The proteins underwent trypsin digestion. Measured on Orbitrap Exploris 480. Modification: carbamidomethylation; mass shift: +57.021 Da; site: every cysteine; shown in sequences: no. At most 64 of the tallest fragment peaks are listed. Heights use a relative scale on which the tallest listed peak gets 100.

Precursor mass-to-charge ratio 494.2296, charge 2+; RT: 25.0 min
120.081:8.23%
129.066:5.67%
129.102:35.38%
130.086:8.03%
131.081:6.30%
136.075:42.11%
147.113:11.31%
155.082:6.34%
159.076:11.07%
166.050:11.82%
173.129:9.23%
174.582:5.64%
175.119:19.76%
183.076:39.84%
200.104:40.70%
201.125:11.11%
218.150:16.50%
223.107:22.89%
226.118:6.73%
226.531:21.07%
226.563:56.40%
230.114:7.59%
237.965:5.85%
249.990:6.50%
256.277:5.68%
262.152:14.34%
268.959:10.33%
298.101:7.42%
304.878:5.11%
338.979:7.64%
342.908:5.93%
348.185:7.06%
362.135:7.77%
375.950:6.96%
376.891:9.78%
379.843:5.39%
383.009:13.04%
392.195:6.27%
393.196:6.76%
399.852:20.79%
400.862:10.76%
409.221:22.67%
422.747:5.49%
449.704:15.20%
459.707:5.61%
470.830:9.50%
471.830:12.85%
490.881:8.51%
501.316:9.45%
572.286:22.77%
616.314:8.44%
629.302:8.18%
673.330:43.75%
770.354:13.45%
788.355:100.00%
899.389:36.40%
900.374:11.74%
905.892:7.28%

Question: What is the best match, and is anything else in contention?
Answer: AQDTYFSR
Probability: 99%

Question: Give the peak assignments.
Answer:
* 120.08 = imm(F)
* 136.08 = imm(Y)
* 175.12 = y_1
* 183.08 = b_2-NH3
* 200.10 = b_2
* 262.15 = y_2
* 298.10 = b_3-NH3
* 392.20 = y_3-NH3
* 409.22 = y_3
* 449.70 = y_7-H2O²⁺
* 572.29 = y_4
* 673.33 = y_5
* 770.35 = y_6-H2O
* 788.36 = y_6
* 899.39 = y_7-NH3

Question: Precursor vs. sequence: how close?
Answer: Error -1.1 ppm vs. calculated m/z 494.2302.

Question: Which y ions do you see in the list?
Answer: y1, y2, y3, y4, y5 and y6.